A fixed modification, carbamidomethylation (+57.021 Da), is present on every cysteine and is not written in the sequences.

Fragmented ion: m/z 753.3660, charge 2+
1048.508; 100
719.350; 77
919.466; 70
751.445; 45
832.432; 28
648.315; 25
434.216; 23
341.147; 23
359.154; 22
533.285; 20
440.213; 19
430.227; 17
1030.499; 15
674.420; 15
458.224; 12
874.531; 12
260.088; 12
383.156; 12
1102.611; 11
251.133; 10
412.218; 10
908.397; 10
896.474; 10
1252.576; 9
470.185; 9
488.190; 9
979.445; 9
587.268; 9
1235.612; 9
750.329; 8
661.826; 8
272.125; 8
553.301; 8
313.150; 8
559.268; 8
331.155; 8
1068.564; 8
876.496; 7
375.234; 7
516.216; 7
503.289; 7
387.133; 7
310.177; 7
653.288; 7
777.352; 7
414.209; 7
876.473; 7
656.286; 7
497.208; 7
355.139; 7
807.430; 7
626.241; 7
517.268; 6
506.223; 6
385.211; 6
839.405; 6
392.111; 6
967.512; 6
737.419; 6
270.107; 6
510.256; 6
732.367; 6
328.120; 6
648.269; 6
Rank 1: VGDSVESLADVCVR 99%
Modifications: only the fixed ones
Elemental formula: C61H104N18O24S
Monoisotopic mass: 1504.7192 Da
Cleavages seen: 9 of 13
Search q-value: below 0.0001
Precursor neutral mass: 1504.717 Da
Assignments:
  434.216 y3
  533.285 y4
  648.315 y5
  719.350 y6
  832.432 y7
  919.466 y8
  1048.508 y9
  272.125 b3
  359.154 b4
  458.224 b5
  587.268 b6
  1030.499 y9-H2O
  341.147 b4-H2O
  440.213 b5-H2O
  656.286 b7-H2O
  430.227 a5
  559.268 a6
  260.088 int. GDS

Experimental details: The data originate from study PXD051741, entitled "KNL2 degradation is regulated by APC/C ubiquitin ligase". The biological material was derived from Arabidopsis thaliana. GS-tagged KNL2 was affinity-purified on IgG magnetic beads from PSB-D cell extracts, separated by SDS-PAGE, and the gel lanes were sliced and digested in-gel with trypsin. Peptides were run on a C18 nanoLC coupled to a maXis plus UHR-QTOF with DDA and CID. Conditions of this sample: extract: IgG bead affinity purification, in-gel tryptic digest. Proteins were cut into peptides with trypsin. The instrument in this experiment was maXis.